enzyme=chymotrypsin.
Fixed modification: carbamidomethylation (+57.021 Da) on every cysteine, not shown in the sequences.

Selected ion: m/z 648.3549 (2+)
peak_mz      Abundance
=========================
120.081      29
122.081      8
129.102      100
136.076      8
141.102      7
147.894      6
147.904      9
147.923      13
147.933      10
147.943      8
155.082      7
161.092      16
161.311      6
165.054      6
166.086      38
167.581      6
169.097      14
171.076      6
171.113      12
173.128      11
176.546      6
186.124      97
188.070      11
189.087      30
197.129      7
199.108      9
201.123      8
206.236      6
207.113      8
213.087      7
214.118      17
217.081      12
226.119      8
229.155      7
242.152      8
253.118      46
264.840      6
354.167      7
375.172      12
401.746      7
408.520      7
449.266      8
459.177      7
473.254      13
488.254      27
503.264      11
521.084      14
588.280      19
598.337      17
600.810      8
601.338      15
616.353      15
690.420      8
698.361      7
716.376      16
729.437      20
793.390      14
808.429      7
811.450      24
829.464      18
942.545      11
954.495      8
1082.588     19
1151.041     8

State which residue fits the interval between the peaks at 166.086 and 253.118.
With a residue mass of 87.032, serine (S) matches the gap of 87.032.

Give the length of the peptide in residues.
It contains 11 residues.

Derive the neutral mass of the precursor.
Neutral mass = 2 × (m/z − 1.00728) = 1294.695 Da.

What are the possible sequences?
NVKMDKIITSF (99%)

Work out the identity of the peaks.
166.09	y1
253.12	y2
354.17	y3
954.50	y8
1082.59	y9
214.12	b2
473.25	b4
588.28	b5
716.38	b6
829.46	b7
942.55	b8
690.42	y6-H2O
698.36	b6-H2O
811.45	b7-H2O
186.12	a2
375.17	KMD internal
488.25	MDKI internal
503.26	KMDK internal
120.08	imm F